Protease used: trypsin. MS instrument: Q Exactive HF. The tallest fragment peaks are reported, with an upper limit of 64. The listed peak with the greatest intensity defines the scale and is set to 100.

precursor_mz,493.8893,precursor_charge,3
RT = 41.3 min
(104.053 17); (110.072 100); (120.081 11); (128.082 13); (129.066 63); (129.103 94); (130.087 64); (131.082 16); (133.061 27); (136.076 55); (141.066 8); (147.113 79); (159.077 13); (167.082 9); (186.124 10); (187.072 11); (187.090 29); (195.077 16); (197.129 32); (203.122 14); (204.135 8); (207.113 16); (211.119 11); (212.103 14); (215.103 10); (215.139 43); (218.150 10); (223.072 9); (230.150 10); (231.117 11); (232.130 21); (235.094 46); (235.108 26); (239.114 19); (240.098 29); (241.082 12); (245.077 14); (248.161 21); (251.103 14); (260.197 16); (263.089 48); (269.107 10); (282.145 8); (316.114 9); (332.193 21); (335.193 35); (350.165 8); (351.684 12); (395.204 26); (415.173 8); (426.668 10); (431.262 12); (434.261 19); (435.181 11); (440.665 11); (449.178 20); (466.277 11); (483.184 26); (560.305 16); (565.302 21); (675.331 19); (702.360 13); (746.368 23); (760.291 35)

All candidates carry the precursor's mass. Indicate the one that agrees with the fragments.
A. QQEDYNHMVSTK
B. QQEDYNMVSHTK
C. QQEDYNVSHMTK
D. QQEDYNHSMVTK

The answer is QQEDYNHMVSTK, option A. A count of matched b and y ions gives 7 for A, 4 for B, 4 for C and 5 for D.

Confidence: 99%
Ion assignments: Imm-M = 104.05, Imm-H = 110.07, y1-H2O = 129.10, y1-NH3 = 130.09, Imm-Y = 136.08, y1 = 147.11, y2-H2O = 230.15, b2-H2O = 239.11, b2-NH3 = 240.10, y2 = 248.16, y3 = 335.19, y6^2 = 351.68, int. YNH = 415.17, y4 = 434.26, b7-H2O^2 = 449.18, b4-H2O = 483.18, y5 = 565.30, y6 = 702.36, b6-H2O = 760.29
Probably co-isolated: EIADEVNAK (2+, m/z 494.75): y2 = 218.15, y3 = 332.19, y4 = 431.26, y5 = 560.31, y6 = 675.33, y7 = 746.37